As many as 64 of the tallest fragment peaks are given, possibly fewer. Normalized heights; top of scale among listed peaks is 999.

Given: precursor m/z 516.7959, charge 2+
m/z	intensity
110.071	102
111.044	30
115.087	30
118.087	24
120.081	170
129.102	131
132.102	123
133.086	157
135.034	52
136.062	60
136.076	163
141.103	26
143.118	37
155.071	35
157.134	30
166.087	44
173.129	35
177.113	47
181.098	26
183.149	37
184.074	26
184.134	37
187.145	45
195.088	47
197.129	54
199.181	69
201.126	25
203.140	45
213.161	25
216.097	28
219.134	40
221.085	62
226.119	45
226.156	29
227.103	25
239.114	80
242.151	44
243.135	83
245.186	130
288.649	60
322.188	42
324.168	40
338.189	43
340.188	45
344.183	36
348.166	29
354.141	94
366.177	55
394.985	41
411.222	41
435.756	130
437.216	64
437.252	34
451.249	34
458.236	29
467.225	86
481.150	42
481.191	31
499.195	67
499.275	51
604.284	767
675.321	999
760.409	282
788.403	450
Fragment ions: y1 +L at 132.102, y2 +I at 245.186, b2 +TH at 239.114, b3 +D at 354.141, b4 +I at 467.225, b5 +H at 604.284, b6 +A at 675.321, b7 +L at 788.403, b8²⁺ +I at 451.249, a7 at 760.409, int IHA at 322.188, int HDI at 366.177, int DIHA at 437.216, H immonium at 110.071
First choice: THDIHALIL (confidence 0.99)
Chemical formula: C47H77N13O13; Calculated monoisotopic mass: 1031.5764 Da; Bond coverage: 7 of 8; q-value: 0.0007; Protein: Glutaryl-CoA dehydrogenase, mitochondrial (GCDH, Q92947); Position in protein: 416-424; Organism: Homo sapiens; Precursor neutral mass: 1031.577 Da

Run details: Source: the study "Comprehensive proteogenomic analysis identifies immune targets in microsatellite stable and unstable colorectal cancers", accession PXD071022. The sample originates from Homo sapiens. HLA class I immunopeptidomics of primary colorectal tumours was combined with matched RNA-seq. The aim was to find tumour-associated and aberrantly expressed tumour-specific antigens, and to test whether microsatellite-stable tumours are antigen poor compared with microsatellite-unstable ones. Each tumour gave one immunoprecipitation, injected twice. Digestion: none; peptides measured without protease treatment. Measured on Orbitrap Ascend.